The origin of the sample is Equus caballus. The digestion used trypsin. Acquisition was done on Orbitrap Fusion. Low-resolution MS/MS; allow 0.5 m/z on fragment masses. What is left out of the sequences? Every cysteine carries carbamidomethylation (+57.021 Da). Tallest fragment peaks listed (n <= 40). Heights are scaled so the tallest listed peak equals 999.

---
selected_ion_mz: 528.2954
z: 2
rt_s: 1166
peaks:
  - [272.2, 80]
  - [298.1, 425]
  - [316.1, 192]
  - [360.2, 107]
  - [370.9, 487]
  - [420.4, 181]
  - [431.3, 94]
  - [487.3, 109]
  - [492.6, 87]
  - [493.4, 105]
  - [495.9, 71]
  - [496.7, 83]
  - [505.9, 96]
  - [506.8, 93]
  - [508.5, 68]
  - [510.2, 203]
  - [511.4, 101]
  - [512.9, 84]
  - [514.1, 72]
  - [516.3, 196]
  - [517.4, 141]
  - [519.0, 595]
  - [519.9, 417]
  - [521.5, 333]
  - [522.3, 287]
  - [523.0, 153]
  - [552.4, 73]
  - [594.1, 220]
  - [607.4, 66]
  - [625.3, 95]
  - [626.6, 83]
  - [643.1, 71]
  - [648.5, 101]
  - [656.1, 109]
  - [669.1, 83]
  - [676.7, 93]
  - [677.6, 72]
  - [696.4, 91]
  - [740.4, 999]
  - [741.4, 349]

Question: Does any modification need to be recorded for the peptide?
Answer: No, nothing to report.

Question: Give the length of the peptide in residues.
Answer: Its length is 11 residues.

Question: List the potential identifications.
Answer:
1. DTVPLVAGGAR, firm

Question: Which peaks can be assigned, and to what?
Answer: {"298.1": "b3-H2O", "316.1": "b3", "360.2": "y4", "370.9": "y8++", "420.4": "y9++", "431.3": "y5", "519.0": "precursor-H2O++", "607.4": "b6-H2O", "625.3": "b6", "696.4": "b7", "740.4": "y8", "741.4": "y8 13C"}

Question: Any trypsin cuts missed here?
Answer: No, none.

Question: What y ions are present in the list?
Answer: y4, y5, y8 and y9.